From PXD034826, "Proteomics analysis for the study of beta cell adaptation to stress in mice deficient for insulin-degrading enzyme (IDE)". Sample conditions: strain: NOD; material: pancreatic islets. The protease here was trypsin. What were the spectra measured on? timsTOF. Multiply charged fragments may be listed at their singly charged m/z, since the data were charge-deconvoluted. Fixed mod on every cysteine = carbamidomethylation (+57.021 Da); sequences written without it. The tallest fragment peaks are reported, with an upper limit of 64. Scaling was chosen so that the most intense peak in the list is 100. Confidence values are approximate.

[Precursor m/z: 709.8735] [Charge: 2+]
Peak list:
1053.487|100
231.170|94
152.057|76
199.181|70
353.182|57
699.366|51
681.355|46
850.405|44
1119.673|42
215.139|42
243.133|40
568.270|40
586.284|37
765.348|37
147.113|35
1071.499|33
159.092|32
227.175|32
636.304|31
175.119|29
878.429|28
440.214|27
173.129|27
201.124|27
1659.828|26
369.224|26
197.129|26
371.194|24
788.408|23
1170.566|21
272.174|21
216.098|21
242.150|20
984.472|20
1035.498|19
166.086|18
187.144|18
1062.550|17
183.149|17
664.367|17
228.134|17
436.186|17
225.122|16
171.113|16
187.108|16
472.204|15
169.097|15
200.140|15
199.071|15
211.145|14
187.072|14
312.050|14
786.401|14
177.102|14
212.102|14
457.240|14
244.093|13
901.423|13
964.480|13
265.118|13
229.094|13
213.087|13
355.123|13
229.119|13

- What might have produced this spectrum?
  ELQSQISDTSVVL (0.99)

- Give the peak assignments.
  215.139 -> a2, 225.122 -> b2-H2O, 231.170 -> y2, 243.133 -> b2, 353.182 -> b3-H2O, 371.194 -> b3, 440.214 -> b4-H2O, 457.240 -> internal LQSQ, 568.270 -> b5-H2O, 586.284 -> b5, 681.355 -> b6-H2O, 699.366 -> b6, 786.401 -> b7, 901.423 -> b8, 984.472 -> b9-H2O, 1071.499 -> b10-H2O, 1170.566 -> b11-H2O

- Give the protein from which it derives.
  Keratin, type II cytoskeletal 7 (Krt7, Q9DCV7), residues 229 to 241; the same sequence is also encoded elsewhere (other genes: 1).

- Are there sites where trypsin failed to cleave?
  Zero.

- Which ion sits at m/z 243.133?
  The peak at m/z 243.133 comes from b2, that is, the first 2 residues (EL), charge 1+.